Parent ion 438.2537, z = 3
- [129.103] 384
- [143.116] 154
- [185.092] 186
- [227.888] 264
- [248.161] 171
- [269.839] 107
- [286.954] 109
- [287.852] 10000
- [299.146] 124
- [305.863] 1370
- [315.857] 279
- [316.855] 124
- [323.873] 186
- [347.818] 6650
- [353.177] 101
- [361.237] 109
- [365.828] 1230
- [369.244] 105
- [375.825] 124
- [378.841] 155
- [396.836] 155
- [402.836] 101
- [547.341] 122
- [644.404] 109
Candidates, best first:
* IKEPNSPSVITK 90%
Mods: none | Error: -0.4 ppm | Matched intensity: 4% | Backbone bonds with an ion: 3 of 11 | Protein's organism: Corynebacterium glutamicum
Peak labels: 129.103 [y1-H2O], 248.161 [y2], 547.341 [y5], 644.404 [y6]

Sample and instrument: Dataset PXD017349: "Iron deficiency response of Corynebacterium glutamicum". The biological material was derived from Corynebacterium glutamicum ATCC 13032. Conditions of this sample: strain: ATCC 13032; genotype: wild type; material: cells; medium: glucose minimal medium; time: late exponential phase; treatment: regular iron; dose: 36 µM iron. Proteins were cut into peptides with trypsin. Note that the instrument was TripleTOF 6600.